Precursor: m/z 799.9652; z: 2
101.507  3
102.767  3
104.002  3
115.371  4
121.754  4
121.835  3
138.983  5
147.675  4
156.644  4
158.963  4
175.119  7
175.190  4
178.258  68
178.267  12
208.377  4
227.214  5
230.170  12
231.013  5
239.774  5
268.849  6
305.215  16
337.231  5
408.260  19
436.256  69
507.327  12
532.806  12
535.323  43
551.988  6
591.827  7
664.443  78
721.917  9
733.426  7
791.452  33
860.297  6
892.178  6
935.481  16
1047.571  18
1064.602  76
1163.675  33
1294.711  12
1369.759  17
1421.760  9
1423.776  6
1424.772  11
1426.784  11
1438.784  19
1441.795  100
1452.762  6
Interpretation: [TMTpro]-MVPTSDK[TMTpro]GR, probable
Monoisotopic mass: 1597.9107 Da
Intensity explained: 53%
Bonds covered: 5 of 8
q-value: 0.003
From protein: Elongation factor 2 (Eef2, P58252)
Residues: 401-409
Measured neutral mass: 1597.916 Da
Residues the ladder does not order: P3-T4, S5-D6, K7-G8
Peak labels: 175.119: y1, 305.215: cleaved tag, 408.260: a1, 436.256: b1, 507.327: a2, 532.806: y7^2, 535.323: b2, 664.443: y3, 733.426: b4, 791.452: precursor-NH3^2, 935.481: b6, 1047.571: y7-NH3, 1064.602: y7, 1163.675: y8

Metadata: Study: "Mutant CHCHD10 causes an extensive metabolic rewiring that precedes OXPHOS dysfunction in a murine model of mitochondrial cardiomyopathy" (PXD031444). The sample was taken from Mus musculus. The sample: material: heart. Enzymatic digestion was performed using trypsin. Fragmentation by HCD; spectra measured on Orbitrap Fusion Lumos.